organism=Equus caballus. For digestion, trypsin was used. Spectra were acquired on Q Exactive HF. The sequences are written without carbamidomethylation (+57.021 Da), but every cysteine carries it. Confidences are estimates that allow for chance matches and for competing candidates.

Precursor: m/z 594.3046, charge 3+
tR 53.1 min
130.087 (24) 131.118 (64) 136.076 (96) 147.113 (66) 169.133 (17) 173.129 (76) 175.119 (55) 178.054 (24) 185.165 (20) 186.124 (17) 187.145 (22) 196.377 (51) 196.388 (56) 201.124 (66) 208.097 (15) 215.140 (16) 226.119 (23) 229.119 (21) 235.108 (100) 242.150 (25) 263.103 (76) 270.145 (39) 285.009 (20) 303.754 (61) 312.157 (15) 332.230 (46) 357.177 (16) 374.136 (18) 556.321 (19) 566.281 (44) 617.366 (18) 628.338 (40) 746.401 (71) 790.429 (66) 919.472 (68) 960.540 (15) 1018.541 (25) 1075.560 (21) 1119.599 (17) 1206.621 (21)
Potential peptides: {"LQDFASTVESLEEGKK": "99%"}
PTMs: none
Monoisotopic mass: 1779.8891 Da
Precursor mass error: +1.6 ppm
Explained intensity: 24%
Observed mass: 1779.892 Da
Order not shown by the fragments: L1-Q2, F4-A5, S10-E13, G14-K15
Fragment assignments:
* 147.11 = y1
* 332.23 = y3
* 790.43 = y7
* 919.47 = y8
* 1018.54 = y9
* 1119.60 = y10
* 1206.62 = y11
* 242.15 = b2
* 357.18 = b3
* 130.09 = y1-NH3
Probably co-isolated: IDTIEIITDR (2+), giving y1 175.12, b2 229.12, y5 617.37, y6 746.40, y8 960.54, y9 1075.56